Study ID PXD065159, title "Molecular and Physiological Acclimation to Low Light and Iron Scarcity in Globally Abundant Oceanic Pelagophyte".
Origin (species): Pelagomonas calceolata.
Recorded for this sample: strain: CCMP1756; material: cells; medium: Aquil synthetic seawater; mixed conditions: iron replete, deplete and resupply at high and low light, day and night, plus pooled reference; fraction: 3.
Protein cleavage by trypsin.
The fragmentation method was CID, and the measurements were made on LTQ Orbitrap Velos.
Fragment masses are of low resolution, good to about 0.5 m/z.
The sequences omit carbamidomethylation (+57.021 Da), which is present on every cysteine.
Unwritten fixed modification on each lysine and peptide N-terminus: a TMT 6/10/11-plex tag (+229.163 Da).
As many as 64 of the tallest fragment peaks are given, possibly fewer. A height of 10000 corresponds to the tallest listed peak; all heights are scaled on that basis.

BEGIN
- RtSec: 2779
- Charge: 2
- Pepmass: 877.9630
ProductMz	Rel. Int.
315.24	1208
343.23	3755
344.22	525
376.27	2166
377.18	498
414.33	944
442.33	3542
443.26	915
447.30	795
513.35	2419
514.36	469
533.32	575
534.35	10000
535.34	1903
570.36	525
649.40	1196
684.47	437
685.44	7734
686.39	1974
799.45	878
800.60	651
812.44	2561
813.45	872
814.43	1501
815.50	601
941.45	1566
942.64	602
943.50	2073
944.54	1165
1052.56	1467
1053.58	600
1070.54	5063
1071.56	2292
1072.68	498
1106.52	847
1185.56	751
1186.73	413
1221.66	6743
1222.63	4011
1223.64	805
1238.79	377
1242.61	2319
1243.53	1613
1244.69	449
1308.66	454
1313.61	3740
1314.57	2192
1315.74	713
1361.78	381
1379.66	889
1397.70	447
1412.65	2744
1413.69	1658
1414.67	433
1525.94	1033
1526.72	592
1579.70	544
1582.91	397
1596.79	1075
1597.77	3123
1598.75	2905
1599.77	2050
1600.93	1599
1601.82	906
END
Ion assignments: 315.24 is a1, 343.23 is b1, 376.27 is y1, 377.18 is y1 isotope, 414.33 is a2, 442.33 is b2, 443.26 is b2 isotope, 447.30 is y2, 513.35 is b3, 514.36 is b3 isotope, 534.35 is y3, 535.34 is y3 isotope, 570.36 is b4, 649.40 is y4, 685.44 is b5, 686.39 is b5 isotope, 812.44 is y5, 813.45 is y5 isotope, 814.43 is b6, 815.50 is b6 isotope, 941.45 is y6, 942.64 is y6 isotope, 943.50 is b7, 944.54 is b7 isotope, 1052.56 is y7-H2O, 1070.54 is y7, 1071.56 is y7 isotope, 1106.52 is b8, 1185.56 is y8, 1186.73 is y8 isotope, 1221.66 is b9, 1222.63 is b9 isotope, 1242.61 is y9, 1243.53 is y9 isotope, 1308.66 is b10, 1313.61 is y10, 1314.57 is y10 isotope, 1361.78 is b11-H2O, 1379.66 is b11, 1412.65 is y11, 1413.69 is y11 isotope
Sequence: LVAGDEEYDSAK
Reliability: near certain, 99%
Modified residues: only the fixed ones; Elemental formula: C71[13C]8H125N15[15N]2O27; Calculated monoisotopic mass: 1753.9140 Da; Error: -1.4 ppm; Share of listed intensity explained: 80%; Cleavages seen: 11 of 11; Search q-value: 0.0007; Precursor neutral mass: 1753.911 Da; Residues whose order the peaks leave open: none